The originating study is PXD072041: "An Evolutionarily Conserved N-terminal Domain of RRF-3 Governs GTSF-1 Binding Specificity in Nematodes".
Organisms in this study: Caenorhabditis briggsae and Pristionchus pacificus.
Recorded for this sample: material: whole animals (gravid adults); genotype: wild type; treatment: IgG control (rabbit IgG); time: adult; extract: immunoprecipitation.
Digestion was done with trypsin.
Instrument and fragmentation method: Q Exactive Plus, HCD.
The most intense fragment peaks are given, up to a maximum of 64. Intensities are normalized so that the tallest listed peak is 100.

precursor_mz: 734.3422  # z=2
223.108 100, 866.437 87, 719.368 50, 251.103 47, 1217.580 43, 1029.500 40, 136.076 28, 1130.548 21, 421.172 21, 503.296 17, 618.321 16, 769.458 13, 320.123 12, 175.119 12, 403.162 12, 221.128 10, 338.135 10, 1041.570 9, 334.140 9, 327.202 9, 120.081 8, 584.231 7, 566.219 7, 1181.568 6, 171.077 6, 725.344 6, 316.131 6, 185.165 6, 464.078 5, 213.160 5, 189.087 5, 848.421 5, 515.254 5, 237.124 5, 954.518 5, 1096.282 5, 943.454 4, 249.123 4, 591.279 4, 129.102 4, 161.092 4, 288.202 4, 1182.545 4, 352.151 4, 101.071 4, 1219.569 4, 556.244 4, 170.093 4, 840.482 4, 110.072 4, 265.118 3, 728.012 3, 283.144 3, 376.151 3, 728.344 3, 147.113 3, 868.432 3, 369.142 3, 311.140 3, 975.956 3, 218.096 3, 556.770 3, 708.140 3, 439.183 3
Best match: SYSTYFTDSQLR
Assignment confidence: very strong, 99%
Calculated mass: 1466.6678 Da | Explained intensity: 79% | Backbone bonds with an ion: 9 of 11 | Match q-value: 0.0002 | Source protein: Fatty acid synthase (WBGene00108237, A0A2A6D0Q7) | Protein's organism: Pristionchus pacificus | Measured neutral mass: 1466.670 Da
Fragment annotation: y(1) at 175.119, y(2) at 288.202, y(4) at 503.296, y(5) at 618.321, y(6) at 719.368, y(7) at 866.437, y(8) at 1029.500, y(8)++ at 515.254, y(9) at 1130.548, y(10) at 1217.580, b(2) at 251.103, b(3) at 338.135, b(4) at 439.183, y(7)-H2O at 848.421, y(9)-H2O++ at 556.770, b(3)-H2O at 320.123, b(4)-H2O at 421.172, b(5)-H2O at 584.231, a(2) at 223.108, internal-ST-CO at 161.092, internal-ST-H2O at 171.077, internal-ST at 189.087, internal-FT-CO at 221.128, internal-TY-CO at 237.124, internal-FT at 249.123, internal-TY at 265.118, internal-YF-CO at 283.144, internal-YF at 311.140, internal-YST-H2O at 334.140, internal-YST at 352.151, immonium Q at 101.071, immonium F at 120.081, immonium Y at 136.076